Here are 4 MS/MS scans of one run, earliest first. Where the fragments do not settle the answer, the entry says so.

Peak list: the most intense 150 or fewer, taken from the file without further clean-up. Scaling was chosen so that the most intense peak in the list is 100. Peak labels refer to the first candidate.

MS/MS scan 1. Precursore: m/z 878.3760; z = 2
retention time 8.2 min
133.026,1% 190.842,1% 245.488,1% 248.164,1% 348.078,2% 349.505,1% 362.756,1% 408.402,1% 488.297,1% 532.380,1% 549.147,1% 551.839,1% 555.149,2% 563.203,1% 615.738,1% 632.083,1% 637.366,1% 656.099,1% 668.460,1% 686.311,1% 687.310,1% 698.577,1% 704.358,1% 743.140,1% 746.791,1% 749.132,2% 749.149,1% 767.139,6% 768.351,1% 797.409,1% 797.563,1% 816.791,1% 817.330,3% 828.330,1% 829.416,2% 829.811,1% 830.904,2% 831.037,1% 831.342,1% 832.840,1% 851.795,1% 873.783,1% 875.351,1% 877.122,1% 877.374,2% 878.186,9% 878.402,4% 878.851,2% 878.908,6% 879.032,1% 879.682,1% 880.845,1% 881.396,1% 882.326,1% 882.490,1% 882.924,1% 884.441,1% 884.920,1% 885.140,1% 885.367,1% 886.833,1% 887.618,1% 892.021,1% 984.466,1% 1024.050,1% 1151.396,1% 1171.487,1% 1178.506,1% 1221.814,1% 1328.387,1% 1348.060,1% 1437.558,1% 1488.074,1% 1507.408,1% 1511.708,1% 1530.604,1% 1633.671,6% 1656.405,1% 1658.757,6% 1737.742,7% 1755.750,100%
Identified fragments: 248.164: y2; 1530.604: y14; 686.311: b6; 1437.558: b13; 1171.487: b11-H3PO4; 1755.750: parent; 687.310: b6 iso1
Proposed sequence: KPEEDSSSNQS[Phospho]PAATK
P(correct): 35%
Other possibilities: KPEEDSSS[Phospho]NQSPAATK, probability 10%; KPEEDSS[Phospho]SNQSPAATK, probability 5%

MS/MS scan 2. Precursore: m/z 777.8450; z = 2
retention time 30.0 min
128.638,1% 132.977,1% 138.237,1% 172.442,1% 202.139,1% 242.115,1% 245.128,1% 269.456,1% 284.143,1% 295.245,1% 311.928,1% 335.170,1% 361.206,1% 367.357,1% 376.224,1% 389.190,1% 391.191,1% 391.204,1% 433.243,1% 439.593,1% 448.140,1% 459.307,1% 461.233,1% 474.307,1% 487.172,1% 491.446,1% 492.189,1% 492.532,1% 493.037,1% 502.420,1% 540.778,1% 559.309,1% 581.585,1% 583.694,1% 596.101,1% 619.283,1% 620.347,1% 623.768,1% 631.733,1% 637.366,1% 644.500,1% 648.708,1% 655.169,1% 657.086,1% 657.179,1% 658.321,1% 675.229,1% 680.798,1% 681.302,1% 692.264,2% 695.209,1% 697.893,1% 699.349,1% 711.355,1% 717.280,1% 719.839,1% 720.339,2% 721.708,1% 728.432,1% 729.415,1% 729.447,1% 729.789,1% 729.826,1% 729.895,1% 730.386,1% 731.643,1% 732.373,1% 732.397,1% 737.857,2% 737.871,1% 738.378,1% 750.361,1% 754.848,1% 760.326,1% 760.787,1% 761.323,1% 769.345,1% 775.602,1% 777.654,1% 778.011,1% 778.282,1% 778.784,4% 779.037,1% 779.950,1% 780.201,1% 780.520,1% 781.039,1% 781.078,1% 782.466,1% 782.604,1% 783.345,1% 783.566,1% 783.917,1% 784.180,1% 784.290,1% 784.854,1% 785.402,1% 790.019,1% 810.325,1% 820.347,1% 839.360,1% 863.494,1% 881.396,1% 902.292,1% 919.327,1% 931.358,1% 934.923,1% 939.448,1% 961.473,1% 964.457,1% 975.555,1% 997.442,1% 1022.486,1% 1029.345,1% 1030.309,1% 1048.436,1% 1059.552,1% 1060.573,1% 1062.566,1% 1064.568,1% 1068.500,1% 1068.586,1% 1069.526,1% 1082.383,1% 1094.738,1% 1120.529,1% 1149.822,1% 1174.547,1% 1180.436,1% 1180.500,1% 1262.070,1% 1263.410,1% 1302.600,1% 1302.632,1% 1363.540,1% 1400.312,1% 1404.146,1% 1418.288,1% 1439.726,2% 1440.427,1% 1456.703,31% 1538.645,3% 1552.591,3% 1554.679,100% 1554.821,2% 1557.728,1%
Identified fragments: 474.307: y4; 637.366: y5; 1068.500: y9; 487.172: b3; 1180.436: b9; 245.128: y2-NH3; 620.347: y5-NH3; 389.190: b3-H3PO4; 820.347: b7-H3PO4; 1363.540: b11-NH3; 1554.679: parent
Proposed sequence: RYS[Phospho]GNMEYVISR
P(correct): 40%
Other possibilities: RY[Phospho]SGNMEYVISR, probability 10%; RYSGNMEYVIS[Phospho]R, probability 5%

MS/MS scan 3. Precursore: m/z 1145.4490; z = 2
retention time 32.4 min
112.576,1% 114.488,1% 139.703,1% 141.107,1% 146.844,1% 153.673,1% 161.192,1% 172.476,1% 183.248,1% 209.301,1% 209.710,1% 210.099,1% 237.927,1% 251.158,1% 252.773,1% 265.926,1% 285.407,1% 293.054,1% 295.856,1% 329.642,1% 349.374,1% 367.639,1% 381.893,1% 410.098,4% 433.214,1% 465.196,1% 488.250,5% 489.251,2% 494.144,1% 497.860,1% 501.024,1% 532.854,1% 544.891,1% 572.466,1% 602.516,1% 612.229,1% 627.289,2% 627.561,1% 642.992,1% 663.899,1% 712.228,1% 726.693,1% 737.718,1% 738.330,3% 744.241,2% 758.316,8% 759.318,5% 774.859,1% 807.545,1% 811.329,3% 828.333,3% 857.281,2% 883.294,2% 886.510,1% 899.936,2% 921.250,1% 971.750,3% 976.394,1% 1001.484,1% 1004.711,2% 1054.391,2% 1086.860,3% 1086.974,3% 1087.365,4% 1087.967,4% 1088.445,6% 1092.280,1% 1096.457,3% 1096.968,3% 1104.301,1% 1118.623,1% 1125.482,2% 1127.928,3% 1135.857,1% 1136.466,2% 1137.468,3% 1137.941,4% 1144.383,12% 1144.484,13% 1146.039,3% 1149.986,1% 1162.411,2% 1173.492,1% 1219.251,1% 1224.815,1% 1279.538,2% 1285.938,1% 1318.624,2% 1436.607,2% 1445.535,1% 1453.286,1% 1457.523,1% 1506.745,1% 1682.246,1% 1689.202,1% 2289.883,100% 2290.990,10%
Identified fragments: 488.250: y4; 811.329: y6; 1445.535: y12; 627.289: b5; 758.316: b6; 828.333: b7-NH3; 1096.457: parent-H3PO4²⁺; 2289.883: parent; 489.251: y4 iso1; 759.318: b6 iso1; 1096.968: parent-H3PO4²⁺ iso1
Proposed sequence: TQSFYMSS[Phospho]PGPSEYC[Carbamidomethyl]PSER
P(correct): 40%
Other possibilities: TQSFYMSSPGPS[Phospho]EYC[Carbamidomethyl]PSER, probability 15%; TQSFYMS[Phospho]SPGPSEYC[Carbamidomethyl]PSER, probability 5%

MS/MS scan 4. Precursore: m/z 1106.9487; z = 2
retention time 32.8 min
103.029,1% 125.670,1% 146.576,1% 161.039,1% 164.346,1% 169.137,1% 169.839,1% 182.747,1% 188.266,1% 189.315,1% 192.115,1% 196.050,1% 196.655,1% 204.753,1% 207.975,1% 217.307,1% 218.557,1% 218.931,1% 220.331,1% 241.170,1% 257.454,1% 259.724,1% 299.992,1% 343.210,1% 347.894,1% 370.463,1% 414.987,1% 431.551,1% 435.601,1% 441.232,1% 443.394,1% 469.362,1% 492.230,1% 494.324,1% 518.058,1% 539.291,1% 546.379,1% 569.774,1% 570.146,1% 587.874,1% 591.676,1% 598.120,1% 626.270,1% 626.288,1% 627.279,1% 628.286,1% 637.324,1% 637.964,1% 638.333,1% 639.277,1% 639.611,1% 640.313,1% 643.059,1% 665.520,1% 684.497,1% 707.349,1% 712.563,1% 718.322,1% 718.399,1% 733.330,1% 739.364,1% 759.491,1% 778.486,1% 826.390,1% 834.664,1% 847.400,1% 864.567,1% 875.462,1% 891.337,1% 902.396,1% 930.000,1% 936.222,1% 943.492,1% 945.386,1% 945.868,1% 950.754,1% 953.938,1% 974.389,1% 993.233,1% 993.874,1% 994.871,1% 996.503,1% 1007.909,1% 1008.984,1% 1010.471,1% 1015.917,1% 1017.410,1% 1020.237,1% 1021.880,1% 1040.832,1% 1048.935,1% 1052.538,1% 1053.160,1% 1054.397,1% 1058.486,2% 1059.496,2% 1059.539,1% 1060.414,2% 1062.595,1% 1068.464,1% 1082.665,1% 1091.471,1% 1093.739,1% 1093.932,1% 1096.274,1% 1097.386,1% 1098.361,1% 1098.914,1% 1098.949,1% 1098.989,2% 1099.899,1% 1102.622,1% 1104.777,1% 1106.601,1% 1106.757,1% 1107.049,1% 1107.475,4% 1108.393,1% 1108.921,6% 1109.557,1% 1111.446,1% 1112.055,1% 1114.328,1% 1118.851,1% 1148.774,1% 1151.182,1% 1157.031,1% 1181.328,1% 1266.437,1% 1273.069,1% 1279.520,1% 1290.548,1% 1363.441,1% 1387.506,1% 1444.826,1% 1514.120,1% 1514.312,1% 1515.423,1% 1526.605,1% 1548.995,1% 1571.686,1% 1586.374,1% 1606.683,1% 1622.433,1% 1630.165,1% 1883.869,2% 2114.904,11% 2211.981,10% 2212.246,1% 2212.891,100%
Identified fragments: 626.270: y5; 739.364: y6; 826.390: y7; 996.503: y9; 993.874: y17²⁺; 1387.506: b12; 2212.891: parent
Proposed sequence: IIHGS[Phospho]ESMDS[Phospho]GISLDNSYK
P(correct): 10%
Other possibilities: IIHGSES[Phospho]MDS[Phospho]GISLDNSYK, probability 10%; IIHGS[Phospho]ESMDSGIS[Phospho]LDNSYK, probability 10%; IIHGSESMDS[Phospho]GIS[Phospho]LDNSYK, probability 10%

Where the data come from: The biological material was derived from Homo sapiens. The protease used was trypsin.